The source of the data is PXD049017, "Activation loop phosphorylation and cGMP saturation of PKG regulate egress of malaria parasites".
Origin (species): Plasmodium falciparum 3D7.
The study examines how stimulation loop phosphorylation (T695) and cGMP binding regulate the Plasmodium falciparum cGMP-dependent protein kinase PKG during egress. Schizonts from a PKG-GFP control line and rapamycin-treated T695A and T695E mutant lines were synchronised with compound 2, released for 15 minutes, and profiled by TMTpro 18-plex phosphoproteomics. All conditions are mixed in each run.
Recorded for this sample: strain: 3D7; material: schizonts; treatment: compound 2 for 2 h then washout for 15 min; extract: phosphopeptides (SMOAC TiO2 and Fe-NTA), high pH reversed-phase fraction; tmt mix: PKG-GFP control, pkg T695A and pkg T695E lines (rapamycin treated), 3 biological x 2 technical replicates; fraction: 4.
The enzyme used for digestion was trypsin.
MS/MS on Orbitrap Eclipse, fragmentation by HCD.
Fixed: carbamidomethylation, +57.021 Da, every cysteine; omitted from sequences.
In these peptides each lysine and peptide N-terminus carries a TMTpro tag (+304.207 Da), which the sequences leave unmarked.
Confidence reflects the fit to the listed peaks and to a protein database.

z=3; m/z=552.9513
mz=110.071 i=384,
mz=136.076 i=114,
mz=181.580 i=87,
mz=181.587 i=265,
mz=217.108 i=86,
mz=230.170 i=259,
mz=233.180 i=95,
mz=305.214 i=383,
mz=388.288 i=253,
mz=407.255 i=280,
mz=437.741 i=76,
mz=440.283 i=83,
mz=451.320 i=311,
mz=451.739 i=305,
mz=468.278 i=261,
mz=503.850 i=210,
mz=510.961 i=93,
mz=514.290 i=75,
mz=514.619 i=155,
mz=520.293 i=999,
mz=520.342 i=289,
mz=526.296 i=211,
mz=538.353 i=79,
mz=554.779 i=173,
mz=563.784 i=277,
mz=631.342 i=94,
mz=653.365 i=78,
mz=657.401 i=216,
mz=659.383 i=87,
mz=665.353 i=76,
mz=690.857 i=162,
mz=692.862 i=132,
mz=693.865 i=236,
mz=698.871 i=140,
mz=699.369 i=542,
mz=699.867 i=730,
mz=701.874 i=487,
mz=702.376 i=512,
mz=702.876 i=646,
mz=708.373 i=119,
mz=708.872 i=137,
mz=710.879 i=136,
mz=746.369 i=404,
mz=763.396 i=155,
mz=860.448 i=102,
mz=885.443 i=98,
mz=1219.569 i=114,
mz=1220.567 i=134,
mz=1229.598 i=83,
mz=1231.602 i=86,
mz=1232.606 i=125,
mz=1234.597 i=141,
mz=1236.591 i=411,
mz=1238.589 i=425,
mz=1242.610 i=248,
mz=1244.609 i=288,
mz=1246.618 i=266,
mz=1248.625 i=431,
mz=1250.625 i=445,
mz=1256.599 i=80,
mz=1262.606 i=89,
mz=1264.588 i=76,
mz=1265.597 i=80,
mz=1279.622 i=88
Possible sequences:
1) YYDRHS(ph)K - almost certain, 99%
Modified residues: phosphorylation on S6
Molecular formula: C59[13C]14H112N15[15N]4O22P
Bond coverage: 5 of 6
Source protein: RNA helicase (PF3D7_1030100, Q8IJA4)
Protein positions: 222-228
Species: Plasmodium falciparum
Residues the ladder does not order: H5-S6
Marked peaks:
mz=110.071 i=384 assignment=imm(H),
mz=136.076 i=114 assignment=imm(Y),
mz=181.580 i=87 assignment=unassigned,
mz=181.587 i=265 assignment=unassigned,
mz=217.108 i=86 assignment=unassigned,
mz=230.170 i=259 assignment=unassigned,
mz=233.180 i=95 assignment=unassigned,
mz=305.214 i=383 assignment=cleaved tag,
mz=388.288 i=253 assignment=unassigned,
mz=407.255 i=280 assignment=y4-H3PO4++,
mz=437.741 i=76 assignment=unassigned,
mz=440.283 i=83 assignment=a1+,
mz=451.320 i=311 assignment=y1+,
mz=451.739 i=305 assignment=b4++,
mz=468.278 i=261 assignment=b1+,
mz=503.850 i=210 assignment=unassigned,
mz=510.961 i=93 assignment=unassigned,
mz=514.290 i=75 assignment=unassigned,
mz=514.619 i=155 assignment=unassigned,
mz=520.293 i=999 assignment=precursor-H3PO4+++,
mz=520.342 i=289 assignment=y2-H3PO4+,
mz=526.296 i=211 assignment=unassigned,
mz=538.353 i=79 assignment=unassigned,
mz=554.779 i=173 assignment=b6-H3PO4++,
mz=563.784 i=277 assignment=unassigned,
mz=631.342 i=94 assignment=b2+,
mz=653.365 i=78 assignment=unassigned,
mz=657.401 i=216 assignment=y3-H3PO4+,
mz=659.383 i=87 assignment=unassigned,
mz=665.353 i=76 assignment=unassigned,
mz=690.857 i=162 assignment=unassigned,
mz=692.862 i=132 assignment=unassigned,
mz=693.865 i=236 assignment=unassigned,
mz=698.871 i=140 assignment=unassigned,
mz=699.369 i=542 assignment=unassigned,
mz=699.867 i=730 assignment=unassigned,
mz=701.874 i=487 assignment=unassigned,
mz=702.376 i=512 assignment=unassigned,
mz=702.876 i=646 assignment=unassigned,
mz=708.373 i=119 assignment=unassigned,
mz=708.872 i=137 assignment=unassigned,
mz=710.879 i=136 assignment=unassigned,
mz=746.369 i=404 assignment=b3+,
mz=763.396 i=155 assignment=unassigned,
mz=860.448 i=102 assignment=unassigned,
mz=885.443 i=98 assignment=b4-NH3+,
mz=1219.569 i=114 assignment=unassigned,
mz=1220.567 i=134 assignment=unassigned,
mz=1229.598 i=83 assignment=unassigned,
mz=1231.602 i=86 assignment=unassigned,
mz=1232.606 i=125 assignment=unassigned,
mz=1234.597 i=141 assignment=unassigned,
mz=1236.591 i=411 assignment=unassigned,
mz=1238.589 i=425 assignment=unassigned,
mz=1242.610 i=248 assignment=unassigned,
mz=1244.609 i=288 assignment=unassigned,
mz=1246.618 i=266 assignment=unassigned,
mz=1248.625 i=431 assignment=unassigned,
mz=1250.625 i=445 assignment=unassigned,
mz=1256.599 i=80 assignment=unassigned,
mz=1262.606 i=89 assignment=unassigned,
mz=1264.588 i=76 assignment=unassigned,
mz=1265.597 i=80 assignment=unassigned,
mz=1279.622 i=88 assignment=unassigned